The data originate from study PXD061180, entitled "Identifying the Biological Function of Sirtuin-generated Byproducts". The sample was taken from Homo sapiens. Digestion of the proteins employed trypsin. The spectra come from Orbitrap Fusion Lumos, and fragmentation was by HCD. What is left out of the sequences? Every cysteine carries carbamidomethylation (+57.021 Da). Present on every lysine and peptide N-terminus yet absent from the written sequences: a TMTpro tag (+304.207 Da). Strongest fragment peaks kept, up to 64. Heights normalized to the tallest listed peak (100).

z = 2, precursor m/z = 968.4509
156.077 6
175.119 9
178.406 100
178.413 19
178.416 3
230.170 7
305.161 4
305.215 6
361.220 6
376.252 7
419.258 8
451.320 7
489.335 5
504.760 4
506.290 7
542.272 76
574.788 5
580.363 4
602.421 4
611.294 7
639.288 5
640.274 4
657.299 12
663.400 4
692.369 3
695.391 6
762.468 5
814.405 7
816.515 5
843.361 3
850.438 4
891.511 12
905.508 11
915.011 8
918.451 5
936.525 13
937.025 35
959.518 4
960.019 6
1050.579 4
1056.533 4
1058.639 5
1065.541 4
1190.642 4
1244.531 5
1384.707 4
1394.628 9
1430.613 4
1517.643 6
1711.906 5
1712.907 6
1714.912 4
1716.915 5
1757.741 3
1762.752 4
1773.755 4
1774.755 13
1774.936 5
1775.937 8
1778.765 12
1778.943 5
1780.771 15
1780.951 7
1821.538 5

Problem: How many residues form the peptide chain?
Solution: The peptide has 14 residues.

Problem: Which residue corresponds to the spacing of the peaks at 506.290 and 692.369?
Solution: A gap of 186.079 fits tryptophan (W), residue mass 186.079.

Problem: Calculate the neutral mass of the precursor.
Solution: Computed: 1934.887 Da. Method: (m/z − 1.00728) × 2.

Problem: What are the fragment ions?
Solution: y1 +R = 175.119, y4 +GYF = 542.272, y5 +N(+0.98) = 657.299, y7 +GE = 843.361, y11 = 1244.531, y12 +W = 1430.613, y13 +S = 1517.643, b1 +N = 419.258, b2 +S = 506.290, b3 +W = 692.369, b5 +GT = 850.438, b10 = 1394.628, y2-17 = 305.161, y5-17 = 640.274, cleaved tag = 305.215

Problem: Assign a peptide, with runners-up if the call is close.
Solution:
1) NSWGTGWGEN(+0.98)GYFR, probability 99%

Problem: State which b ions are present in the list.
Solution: b1, b2, b3, b5 and b10.